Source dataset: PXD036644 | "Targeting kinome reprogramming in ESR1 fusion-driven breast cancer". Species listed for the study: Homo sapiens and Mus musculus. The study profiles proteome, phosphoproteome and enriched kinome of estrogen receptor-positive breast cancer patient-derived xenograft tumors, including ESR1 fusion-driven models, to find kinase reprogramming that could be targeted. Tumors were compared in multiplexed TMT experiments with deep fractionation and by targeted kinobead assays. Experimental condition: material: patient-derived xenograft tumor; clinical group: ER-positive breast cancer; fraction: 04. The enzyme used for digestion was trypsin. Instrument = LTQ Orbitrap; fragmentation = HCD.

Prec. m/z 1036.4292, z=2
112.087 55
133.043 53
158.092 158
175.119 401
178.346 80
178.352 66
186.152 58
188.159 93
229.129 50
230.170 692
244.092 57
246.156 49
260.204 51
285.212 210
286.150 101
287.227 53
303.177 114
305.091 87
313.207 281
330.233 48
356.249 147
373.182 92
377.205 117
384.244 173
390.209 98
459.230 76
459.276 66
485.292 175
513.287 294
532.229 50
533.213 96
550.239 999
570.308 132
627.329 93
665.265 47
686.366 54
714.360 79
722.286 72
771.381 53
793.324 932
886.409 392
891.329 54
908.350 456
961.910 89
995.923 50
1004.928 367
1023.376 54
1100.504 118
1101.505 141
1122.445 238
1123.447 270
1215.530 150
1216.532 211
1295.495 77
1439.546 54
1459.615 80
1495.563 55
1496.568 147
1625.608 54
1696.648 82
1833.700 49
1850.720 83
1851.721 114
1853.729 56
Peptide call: [TMT6plex]-M[Oxidation]AEGGSGDVDDAGDC[Carbamidomethyl]SGAR
Chance of being right: 99%
Other contenders: nothing close
Chemical formula: C75[13C]4H127N24[15N]O36S2 | Matched intensity: 73% | Bonds covered: 13 of 18 | Order not fixed by the main ion series: A2-E3, G4-D8
Peaks accounted for: y1 at 175.12, y2 at 246.16, y3 at 303.18, y4 at 390.21, y5 at 550.24, y6 at 665.27, y7 at 722.29, y8 at 793.32, y9 at 908.35, y10 at 1023.38, y11 at 1122.45, y16 at 1495.56, b1 at 377.21, y1-17 at 158.09, y2-17 at 229.13, y3-17 at 286.15, y4-17 at 373.18, y5-18 at 532.23, y5-17 at 533.21, y9-17 at 891.33, b2-64 at 384.24, b3-64 at 513.29, b4-64 at 570.31, b5-64 at 627.33, b6-64 at 714.36, b7-64 at 771.38, b8-64 at 886.41, b10-64 at 1100.50, b11-64 at 1215.53, internal EGG at 244.09, internal C[Carbamidomethyl]SG at 305.09, imm(R-17) at 112.09, imm(C(cam)) at 133.04, tag ion at 230.17, b10-64 13C at 1101.51, y11 13C at 1123.45, b11-64 13C at 1216.53